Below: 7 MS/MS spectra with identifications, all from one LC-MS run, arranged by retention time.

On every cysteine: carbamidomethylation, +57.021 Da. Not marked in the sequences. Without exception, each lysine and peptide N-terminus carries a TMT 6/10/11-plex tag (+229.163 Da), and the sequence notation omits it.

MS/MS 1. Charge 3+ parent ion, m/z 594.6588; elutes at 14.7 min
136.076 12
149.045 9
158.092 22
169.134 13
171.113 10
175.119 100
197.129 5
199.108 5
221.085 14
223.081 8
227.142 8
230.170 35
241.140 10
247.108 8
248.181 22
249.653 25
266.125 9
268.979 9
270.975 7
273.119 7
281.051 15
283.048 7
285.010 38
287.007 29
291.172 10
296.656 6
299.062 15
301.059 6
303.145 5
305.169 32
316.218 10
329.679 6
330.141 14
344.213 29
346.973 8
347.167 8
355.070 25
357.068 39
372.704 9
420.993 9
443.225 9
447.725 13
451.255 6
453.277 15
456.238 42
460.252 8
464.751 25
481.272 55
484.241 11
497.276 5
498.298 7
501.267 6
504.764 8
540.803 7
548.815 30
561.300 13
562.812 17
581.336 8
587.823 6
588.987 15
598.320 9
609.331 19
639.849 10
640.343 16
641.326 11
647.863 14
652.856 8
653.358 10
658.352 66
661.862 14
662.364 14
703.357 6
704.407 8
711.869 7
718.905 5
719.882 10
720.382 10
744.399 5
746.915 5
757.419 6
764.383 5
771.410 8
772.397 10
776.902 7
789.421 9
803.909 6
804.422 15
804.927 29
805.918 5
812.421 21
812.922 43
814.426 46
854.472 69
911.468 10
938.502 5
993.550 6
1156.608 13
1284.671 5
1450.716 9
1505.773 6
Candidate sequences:
1. NHQYRPVPTLGDR	almost certain
Formula: C75[13C]4H125N24[15N]O22; Protein's organism: Rattus norvegicus; Precursor neutral mass: 1780.955 Da; Residues the ladder does not order: none
Annotated peaks: 175.119 = y1; 854.472 = y8; 658.352 = y6; 481.272 = b2; 456.238 = b5-NH3²⁺; 230.170 = tag ion; 305.169 = b3²⁺; 804.927 = b12²⁺ iso1; 344.213 = b1; 464.751 = b5²⁺; 158.092 = y1-NH3; 609.331 = b3; 562.812 = b7²⁺; 640.343 = y6-H2O; 804.422 = b12²⁺; 453.277 = a2; 588.987 = prec-NH3³⁺; 662.364 = b9²⁺ iso1; 661.862 = b9²⁺; 330.141 = y3-NH3; 169.134 = int. PV-CO; 561.300 = y5; 1156.608 = y10-NH3; 136.076 = Imm-Y; 484.241 = int. PTLGD; 641.326 = y6-NH3; 772.397 = b4; 653.358 = b9-H2O²⁺ iso1; 316.218 = a1; 720.382 = y12²⁺ iso1; 241.140 = b2²⁺; 911.468 = b5-NH3; 719.882 = y12²⁺; 171.113 = int. LG; 266.125 = int. HQ; 443.225 = y4-NH3; 460.252 = y4; 347.167 = y3; 504.764 = b6-NH3²⁺; 652.856 = b9-H2O²⁺; 581.336 = a3; 273.119 = y2-NH3; 329.679 = y6²⁺; 296.656 = b3-NH3²⁺; 993.550 = y9-NH3; 757.419 = y7; 197.129 = int. PV; 1284.671 = y11-NH3; 199.108 = int. PT; 746.915 = b11²⁺; 497.276 = y9-NH3²⁺; 744.399 = a4

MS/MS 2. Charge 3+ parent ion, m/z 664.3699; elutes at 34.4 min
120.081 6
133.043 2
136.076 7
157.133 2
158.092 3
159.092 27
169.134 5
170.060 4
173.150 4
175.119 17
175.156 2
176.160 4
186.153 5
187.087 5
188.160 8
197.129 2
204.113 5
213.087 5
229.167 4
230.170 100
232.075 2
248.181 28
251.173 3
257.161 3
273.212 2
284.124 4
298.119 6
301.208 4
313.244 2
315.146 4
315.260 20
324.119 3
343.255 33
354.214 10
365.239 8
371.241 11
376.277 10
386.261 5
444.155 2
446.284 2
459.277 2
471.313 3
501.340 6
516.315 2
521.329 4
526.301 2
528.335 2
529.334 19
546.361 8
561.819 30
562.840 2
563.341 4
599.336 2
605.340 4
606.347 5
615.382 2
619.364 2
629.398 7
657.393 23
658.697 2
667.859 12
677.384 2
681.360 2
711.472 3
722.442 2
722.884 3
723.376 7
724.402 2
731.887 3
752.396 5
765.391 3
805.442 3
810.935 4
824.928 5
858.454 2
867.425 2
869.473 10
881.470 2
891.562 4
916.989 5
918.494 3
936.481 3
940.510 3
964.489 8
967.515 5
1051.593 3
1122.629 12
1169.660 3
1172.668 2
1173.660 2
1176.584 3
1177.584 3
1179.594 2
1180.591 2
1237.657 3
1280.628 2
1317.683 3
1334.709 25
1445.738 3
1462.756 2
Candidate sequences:
1. LWQPDACYKPVR	almost certain
Formula: C86[13C]8H145N21[15N]2O22S; Precursor neutral mass: 1990.088 Da; Residues the ladder does not order: Y8-K9, P10-V11
Annotated peaks: 230.170 = tag ion; 343.255 = b1; 561.819 = y7²⁺; 159.092 = Imm-W; 1334.709 = y9; 657.393 = b3; 315.260 = a1; 529.334 = b2; 175.119 = y1; 667.859 = y9²⁺; 1122.629 = y7; 371.241 = y3; 869.473 = b5; 354.214 = y3-NH3; 723.376 = y10-NH3²⁺; 629.398 = a3; 136.076 = Imm-Y; 501.340 = a2; 752.396 = int. ACYK; 824.928 = y11²⁺; 169.134 = int. PV-CO; 213.087 = int. PD; 810.935 = b9²⁺; 521.329 = int. YK; 891.562 = y5; 315.146 = int. WQ; 284.124 = int. PDA; 1445.738 = y10-NH3; 722.884 = y10-H2O²⁺; 1237.657 = y8; 940.510 = b6; 1317.683 = y9-NH3; 711.472 = y4-NH3; 1051.593 = y6; 257.161 = y2-NH3; 731.887 = y10²⁺; 158.092 = y1-NH3; 526.301 = y6²⁺; 133.043 = Imm-C(cam); 197.129 = int. PV; 681.360 = int. CYK; 444.155 = int. PDAC; 446.284 = y5²⁺; 232.075 = int. AC; 658.697 = prec-NH3³⁺; 1462.756 = y10

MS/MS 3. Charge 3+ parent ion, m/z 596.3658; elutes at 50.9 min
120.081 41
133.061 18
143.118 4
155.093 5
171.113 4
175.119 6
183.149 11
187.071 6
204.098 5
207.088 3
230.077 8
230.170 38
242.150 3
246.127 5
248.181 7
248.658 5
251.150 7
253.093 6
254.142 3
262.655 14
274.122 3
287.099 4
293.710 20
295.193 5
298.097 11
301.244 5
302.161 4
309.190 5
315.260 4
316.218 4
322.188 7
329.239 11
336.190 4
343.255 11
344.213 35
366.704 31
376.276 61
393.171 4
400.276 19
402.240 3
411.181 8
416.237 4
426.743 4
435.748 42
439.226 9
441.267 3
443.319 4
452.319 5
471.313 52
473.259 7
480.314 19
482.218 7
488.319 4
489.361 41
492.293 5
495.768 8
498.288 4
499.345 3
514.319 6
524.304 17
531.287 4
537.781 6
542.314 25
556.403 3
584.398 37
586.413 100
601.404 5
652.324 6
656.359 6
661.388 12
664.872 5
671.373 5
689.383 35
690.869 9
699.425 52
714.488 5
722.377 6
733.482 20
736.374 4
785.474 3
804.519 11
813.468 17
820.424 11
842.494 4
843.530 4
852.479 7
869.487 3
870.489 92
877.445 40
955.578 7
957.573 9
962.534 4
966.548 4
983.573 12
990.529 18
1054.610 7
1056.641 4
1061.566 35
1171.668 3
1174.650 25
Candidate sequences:
1. VAAIDNGLAFPLK	almost certain
Formula: C78[13C]8H141N17[15N]2O21; Protein's organism: Rattus norvegicus; Precursor neutral mass: 1786.076 Da; Residues the ladder does not order: none
Annotated peaks: 586.413 = y3; 870.489 = b7; 376.276 = y1; 699.425 = b5; 471.313 = b3; 489.361 = y2; 120.081 = Imm-F; 230.170 = tag ion; 584.398 = b4; 293.710 = y3²⁺; 733.482 = y4; 400.276 = b2; 813.468 = b6; 983.573 = b8; 329.239 = b1; 804.519 = y5; 230.077 = int. DN; 1054.610 = b9; 955.578 = a8; 852.479 = b7-H2O; 301.244 = a1; 842.494 = a7; 171.113 = int. GL; 287.099 = int. DNG; 443.319 = a3; 143.118 = int. GL-CO; 966.548 = b8-NH3; 556.403 = a4; 242.150 = int. GLA; 785.474 = a6

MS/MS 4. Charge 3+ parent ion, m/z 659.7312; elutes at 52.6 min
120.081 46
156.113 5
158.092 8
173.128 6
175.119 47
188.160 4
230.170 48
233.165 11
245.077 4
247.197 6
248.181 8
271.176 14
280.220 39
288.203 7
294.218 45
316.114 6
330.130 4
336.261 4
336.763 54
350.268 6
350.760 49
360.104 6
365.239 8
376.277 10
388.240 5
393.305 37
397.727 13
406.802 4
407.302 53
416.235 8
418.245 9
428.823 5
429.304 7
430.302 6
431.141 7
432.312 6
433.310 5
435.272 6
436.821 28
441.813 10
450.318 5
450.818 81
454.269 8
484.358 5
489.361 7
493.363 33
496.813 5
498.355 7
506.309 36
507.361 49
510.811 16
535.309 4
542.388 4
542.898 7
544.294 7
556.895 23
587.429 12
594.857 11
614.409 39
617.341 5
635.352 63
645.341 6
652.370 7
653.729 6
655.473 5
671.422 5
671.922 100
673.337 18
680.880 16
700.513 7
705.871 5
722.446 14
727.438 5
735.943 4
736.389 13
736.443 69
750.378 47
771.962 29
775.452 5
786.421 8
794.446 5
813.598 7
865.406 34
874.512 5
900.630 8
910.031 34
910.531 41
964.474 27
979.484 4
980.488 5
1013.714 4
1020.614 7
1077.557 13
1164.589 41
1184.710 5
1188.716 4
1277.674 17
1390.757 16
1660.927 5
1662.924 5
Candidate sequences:
1. KLLSLVDDEAFIR	almost certain
Formula: C85[13C]8H155N19[15N]2O25; Protein's organism: Rattus norvegicus; Precursor neutral mass: 1976.172 Da; Residues the ladder does not order: none
Annotated peaks: 671.922 = b8²⁺; 450.818 = b4²⁺; 736.443 = b9²⁺; 635.352 = y5; 407.302 = b3²⁺; 507.361 = b5²⁺; 350.760 = b2²⁺; 230.170 = tag ion; 175.119 = y1; 750.378 = y6; 120.081 = Imm-F; 294.218 = b1²⁺; 1164.589 = y10; 614.409 = b7²⁺; 506.309 = y4; 865.406 = y7; 771.962 = b10²⁺; 964.474 = y8; 556.895 = b6²⁺; 1277.674 = y11; 1390.757 = y12; 271.176 = y2-NH3; 1077.557 = y9; 587.429 = b1; 441.813 = b4-H2O²⁺; 418.245 = y3-NH3; 900.630 = b4; 158.092 = y1-NH3; 498.355 = b5-H2O²⁺; 431.141 = int. DDEA; 700.513 = b2; 813.598 = b3; 288.203 = y2; 316.114 = int. DEA; 653.729 = prec-H2O³⁺; 435.272 = y3; 360.104 = int. DDE; 617.341 = y5-H2O; 727.438 = b9-H2O²⁺; 1013.714 = b5; 330.130 = int. VDD; 245.077 = int. DE

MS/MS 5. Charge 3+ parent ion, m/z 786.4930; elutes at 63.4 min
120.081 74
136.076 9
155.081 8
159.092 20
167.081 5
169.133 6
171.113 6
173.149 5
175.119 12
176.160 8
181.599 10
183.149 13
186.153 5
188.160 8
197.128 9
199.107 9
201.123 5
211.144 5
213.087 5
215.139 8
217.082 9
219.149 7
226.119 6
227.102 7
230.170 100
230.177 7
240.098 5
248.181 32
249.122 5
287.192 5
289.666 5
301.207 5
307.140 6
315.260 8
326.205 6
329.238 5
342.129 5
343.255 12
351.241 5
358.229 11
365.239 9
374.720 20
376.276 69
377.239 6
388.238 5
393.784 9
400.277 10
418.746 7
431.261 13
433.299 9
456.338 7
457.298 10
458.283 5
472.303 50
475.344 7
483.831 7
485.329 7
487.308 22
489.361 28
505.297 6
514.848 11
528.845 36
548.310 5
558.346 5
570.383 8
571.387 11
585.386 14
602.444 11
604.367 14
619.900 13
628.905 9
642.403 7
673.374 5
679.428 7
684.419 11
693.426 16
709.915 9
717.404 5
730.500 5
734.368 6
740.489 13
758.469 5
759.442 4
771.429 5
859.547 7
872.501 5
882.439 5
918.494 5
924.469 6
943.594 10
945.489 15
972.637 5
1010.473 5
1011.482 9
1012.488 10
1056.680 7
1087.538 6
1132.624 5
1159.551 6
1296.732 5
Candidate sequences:
1. KNLELLSEIEQLIK	almost certain
Formula: C99[13C]12H192N21[15N]3O30; Protein's organism: Rattus norvegicus; Precursor neutral mass: 2356.457 Da; Residues the ladder does not order: K1-N2, L3-E4
Annotated peaks: 230.170 = tag ion; 376.276 = y1; 472.303 = b4²⁺; 528.845 = b5²⁺; 489.361 = y2; 693.426 = b8²⁺; 585.386 = b6²⁺; 619.900 = b7-H2O²⁺; 684.419 = b8-H2O²⁺; 602.444 = y3; 943.594 = b4; 628.905 = b7²⁺; 859.547 = y5; 1056.680 = b5; 730.500 = y4; 351.241 = b2²⁺; 972.637 = y6

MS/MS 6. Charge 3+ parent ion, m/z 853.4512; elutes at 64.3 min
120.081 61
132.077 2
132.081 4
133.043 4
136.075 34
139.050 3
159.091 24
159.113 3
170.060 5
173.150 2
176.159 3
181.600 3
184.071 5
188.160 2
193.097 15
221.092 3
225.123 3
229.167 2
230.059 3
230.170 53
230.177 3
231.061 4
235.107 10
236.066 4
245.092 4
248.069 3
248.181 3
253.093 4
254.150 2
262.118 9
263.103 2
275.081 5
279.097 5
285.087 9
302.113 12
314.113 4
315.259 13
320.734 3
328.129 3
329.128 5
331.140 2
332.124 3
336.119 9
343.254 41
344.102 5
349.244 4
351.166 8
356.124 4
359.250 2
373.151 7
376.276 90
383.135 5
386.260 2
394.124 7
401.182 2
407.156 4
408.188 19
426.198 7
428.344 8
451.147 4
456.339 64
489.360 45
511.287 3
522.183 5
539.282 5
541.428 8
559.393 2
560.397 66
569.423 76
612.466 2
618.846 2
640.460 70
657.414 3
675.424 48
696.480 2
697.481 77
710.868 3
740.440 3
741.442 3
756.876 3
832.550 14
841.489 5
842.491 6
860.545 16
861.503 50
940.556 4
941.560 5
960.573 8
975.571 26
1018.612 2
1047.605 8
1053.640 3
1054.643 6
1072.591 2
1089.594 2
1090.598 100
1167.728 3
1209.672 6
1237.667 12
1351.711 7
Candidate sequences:
1. LLLAGYDDFNCSVWDALK	almost certain
Formula: C112[13C]8H182N24[15N]2O33S; Protein's organism: Rattus norvegicus; Precursor neutral mass: 2557.332 Da; Residues the ladder does not order: none
Annotated peaks: 1090.598 = b8; 376.276 = y1; 697.481 = b5; 569.423 = b3; 640.460 = b4; 560.397 = y3; 456.339 = b2; 120.081 = Imm-F; 230.170 = tag ion; 861.503 = y5; 675.424 = y4; 489.360 = y2; 343.254 = b1; 136.075 = Imm-Y; 975.571 = b7; 159.091 = Imm-W; 860.545 = b6; 193.097 = int. GY-CO; 832.550 = a6; 315.259 = a1; 302.113 = int. WD; 1237.667 = b9; 235.107 = int. DF-CO; 336.119 = int. GYD; 262.118 = int. FN; 541.428 = a3; 1047.605 = y7; 428.344 = a2; 960.573 = y6; 373.151 = int. WDA; 394.124 = int. YDD; 1351.711 = b10; 1209.672 = a9; 275.081 = int. NC; 279.097 = int. YD; 407.156 = int. AGYD; 133.043 = Imm-C(cam); 231.061 = int. DD; 451.147 = int. GYDD; 221.092 = int. GY; 248.069 = int. CS; 230.059 = int. CS-H2O; 657.414 = y4-H2O; 612.466 = a4; 359.250 = y1-NH3; 263.103 = int. DF; 401.182 = int. VWD; 1072.591 = b8-H2O

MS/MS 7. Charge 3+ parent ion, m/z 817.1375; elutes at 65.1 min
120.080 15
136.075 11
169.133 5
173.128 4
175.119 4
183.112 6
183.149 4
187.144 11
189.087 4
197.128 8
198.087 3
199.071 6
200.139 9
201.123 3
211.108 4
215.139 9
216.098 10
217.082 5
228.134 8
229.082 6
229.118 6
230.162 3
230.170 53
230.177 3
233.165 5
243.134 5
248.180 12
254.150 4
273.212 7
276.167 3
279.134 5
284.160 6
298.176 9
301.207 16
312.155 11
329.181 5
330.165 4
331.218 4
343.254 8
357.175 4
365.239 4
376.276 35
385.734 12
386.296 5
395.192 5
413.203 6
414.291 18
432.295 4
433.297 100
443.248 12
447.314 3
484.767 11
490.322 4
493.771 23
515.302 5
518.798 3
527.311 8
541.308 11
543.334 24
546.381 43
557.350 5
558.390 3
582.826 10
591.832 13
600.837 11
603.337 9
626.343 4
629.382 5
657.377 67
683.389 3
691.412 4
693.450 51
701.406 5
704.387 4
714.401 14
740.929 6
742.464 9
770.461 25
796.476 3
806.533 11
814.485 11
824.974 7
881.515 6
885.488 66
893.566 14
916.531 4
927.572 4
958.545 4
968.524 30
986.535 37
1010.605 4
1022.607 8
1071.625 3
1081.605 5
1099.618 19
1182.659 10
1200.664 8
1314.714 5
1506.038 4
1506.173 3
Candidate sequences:
1. AIENIDTLTNLESLFLGK	almost certain
Formula: C105[13C]8H187N23[15N]2O34; Precursor neutral mass: 2448.391 Da; Residues the ladder does not order: none
Annotated peaks: 433.297 = y2; 657.377 = b4; 885.488 = b6; 230.170 = tag ion; 693.450 = y4; 546.381 = y3; 986.535 = b7; 376.276 = y1; 968.524 = b7-H2O; 770.461 = b5; 543.334 = b3; 1099.618 = b8; 414.291 = b2; 301.207 = b1; 120.080 = Imm-F; 893.566 = y6; 443.248 = int. IDTL; 187.144 = int. TL-CO; 806.533 = y5; 312.155 = int. IDT-H2O; 1182.659 = b9-H2O; 216.098 = int. TN; 215.139 = int. TL; 742.464 = a5; 200.139 = int. NI-CO; 1022.607 = y7; 228.134 = int. NI; 1200.664 = b9; 197.128 = int. TL-H2O; 273.212 = a1; 229.118 = int. ID; 183.112 = int. SL-H2O; 199.071 = int. DT-H2O; 329.181 = int. LTN; 1314.714 = b10; 629.382 = a4; 1081.605 = b8-H2O; 386.296 = a2; 217.082 = int. DT; 243.134 = int. IE; 330.165 = int. IDT; 958.545 = a7; 173.128 = int. SL-CO; 189.087 = int. DT-CO; 357.175 = int. IEN; 201.123 = int. SL; 198.087 = int. TN-H2O; 1071.625 = a8

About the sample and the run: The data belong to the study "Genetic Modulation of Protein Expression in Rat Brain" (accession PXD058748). This sample is of Rattus norvegicus origin. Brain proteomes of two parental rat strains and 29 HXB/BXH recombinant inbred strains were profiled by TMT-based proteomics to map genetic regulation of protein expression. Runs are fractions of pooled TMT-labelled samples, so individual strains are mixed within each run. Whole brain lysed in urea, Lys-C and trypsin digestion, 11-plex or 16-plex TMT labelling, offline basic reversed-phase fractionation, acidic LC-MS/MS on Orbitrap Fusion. The sample: material: whole brain. Protease used: trypsin. Mass spectrometer: Orbitrap Fusion. Fragmentation method: HCD.